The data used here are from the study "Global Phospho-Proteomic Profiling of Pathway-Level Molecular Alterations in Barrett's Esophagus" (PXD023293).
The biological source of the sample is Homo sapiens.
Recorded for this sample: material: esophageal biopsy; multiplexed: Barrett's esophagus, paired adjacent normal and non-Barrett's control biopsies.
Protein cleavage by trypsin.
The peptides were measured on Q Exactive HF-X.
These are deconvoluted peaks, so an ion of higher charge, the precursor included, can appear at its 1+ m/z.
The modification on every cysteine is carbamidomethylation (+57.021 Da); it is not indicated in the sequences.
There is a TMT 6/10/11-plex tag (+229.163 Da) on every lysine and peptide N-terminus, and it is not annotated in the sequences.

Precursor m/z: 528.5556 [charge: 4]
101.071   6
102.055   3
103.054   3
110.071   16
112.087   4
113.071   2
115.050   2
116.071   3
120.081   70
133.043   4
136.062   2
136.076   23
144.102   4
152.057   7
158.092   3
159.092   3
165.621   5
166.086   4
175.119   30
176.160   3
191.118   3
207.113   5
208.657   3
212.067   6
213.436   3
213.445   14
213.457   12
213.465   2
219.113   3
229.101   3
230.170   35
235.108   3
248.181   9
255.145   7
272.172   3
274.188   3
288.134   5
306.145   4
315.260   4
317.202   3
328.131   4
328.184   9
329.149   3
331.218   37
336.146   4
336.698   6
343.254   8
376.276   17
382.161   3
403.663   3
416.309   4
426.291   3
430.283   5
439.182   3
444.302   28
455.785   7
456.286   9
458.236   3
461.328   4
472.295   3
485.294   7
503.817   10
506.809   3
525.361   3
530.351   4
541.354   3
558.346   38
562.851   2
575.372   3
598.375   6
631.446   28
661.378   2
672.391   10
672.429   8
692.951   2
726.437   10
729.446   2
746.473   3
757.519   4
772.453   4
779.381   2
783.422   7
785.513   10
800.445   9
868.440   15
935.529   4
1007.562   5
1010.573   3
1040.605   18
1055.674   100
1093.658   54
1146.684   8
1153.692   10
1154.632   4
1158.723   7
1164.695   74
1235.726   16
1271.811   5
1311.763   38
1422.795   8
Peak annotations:
y1 +R 175.119
y2 +V 274.188
y3 +K 631.446
y4 +D 746.473
y5²⁺ +I 430.283
y6²⁺ +F 503.817
y7 +S 1093.658
y8 +A 1164.695
y9 +F 1311.763
b1 +T 331.218
b2 +L 444.302
b3 +N 558.346
b4 +N 672.391
b5 +Q 800.445
y1-NH3 158.092
y4-NH3 729.446
y8-H2O 1146.684
y10-NH3 1422.795
b2-H2O 426.291
b5-NH3 783.422
a2 416.309
a3 530.351
a5 772.453
int. FA-CO 191.118
int. SF-CO 207.113
int. FA 219.113
int. SF 235.108
int. FAS-H2O 288.134
int. FAS 306.145
imm. Q 101.071
imm. R-NH3 112.087
imm. F 120.081
intact tag 230.170
ID: TLNNQFASFIDKVR
Confidence: very strong, 99%
Close rivals: nothing close
PTMs: only the fixed ones | Precursor mass error: -0.4 ppm | Share of listed intensity explained: 53% | Backbone bonds with an ion: 13 of 13 | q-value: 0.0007 | From protein: Keratin, type II cytoskeletal 78 (KRT78, Q8N1N4) | Observed mass: 2110.193 Da | Stretches of unproven order: none